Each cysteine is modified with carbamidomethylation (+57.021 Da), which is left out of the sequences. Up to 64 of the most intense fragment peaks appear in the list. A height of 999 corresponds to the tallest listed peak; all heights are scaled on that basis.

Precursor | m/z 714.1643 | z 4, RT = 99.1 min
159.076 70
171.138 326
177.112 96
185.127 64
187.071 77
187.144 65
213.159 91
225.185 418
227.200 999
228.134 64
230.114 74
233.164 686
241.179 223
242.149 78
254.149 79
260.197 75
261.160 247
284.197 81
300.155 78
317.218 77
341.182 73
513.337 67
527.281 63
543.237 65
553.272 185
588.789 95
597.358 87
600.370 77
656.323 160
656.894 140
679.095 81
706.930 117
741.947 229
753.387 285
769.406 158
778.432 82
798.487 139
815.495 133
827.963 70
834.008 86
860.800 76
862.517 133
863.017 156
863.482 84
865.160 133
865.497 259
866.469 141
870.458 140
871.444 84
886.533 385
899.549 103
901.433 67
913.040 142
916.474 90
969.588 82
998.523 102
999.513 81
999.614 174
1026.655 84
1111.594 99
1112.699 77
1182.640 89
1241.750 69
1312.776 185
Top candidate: LFPDKDSLLTGALAVAELIASKSPVAVK
Confidence: 0.99
Mass error: +0.6 ppm; Explained intensity: 47%; Source protein: Delta(3,5)-Delta(2,4)-dienoyl-CoA isomerase, mitochondrial (Dmel\CG9577, Q9W5W8); Position in protein: 232-259; Species: Drosophila melanogaster; Neutral mass: 2852.628 Da
Marked peaks: y3 = 317.218 | y5 = 513.337 | y6 = 600.370 | y8 = 815.495 | y9 = 886.533 | y10 = 999.614 | y11 = 1112.699 | y12 = 1241.750 | y13 = 1312.776 | y13^2 = 656.894 | y15^2 = 741.947 | y16^2 = 798.487 | y17^2 = 834.008 | y18^2 = 862.517 | y19^2 = 913.040 | y20^2 = 969.588 | y26^3 = 865.160 | b2 = 261.160 | b8 = 916.474 | a2 = 233.164 | internal TGA = 230.114 | internal GAL = 242.149 | internal LAV = 284.197 | internal VAE = 300.155 | internal PDK = 341.182 | internal PDKDS = 543.237 | internal PDKDSL = 656.323 | y18^2 13C = 863.017 | y26^3 13C = 865.497

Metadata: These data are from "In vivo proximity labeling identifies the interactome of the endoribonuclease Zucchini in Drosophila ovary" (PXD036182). The sample was obtained from Drosophila melanogaster. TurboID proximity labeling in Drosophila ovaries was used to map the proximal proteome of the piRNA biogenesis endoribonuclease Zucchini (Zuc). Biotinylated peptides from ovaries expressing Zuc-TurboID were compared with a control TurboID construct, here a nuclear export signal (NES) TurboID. Recorded for this sample: material: ovary; genotype: transgenic Zucchini-TurboID; treatment: bait: Zucchini-TurboID; extract: streptavidin-enriched biotinylated peptides. Protease for the digest: trypsin. Acquisition: HCD on Orbitrap Eclipse.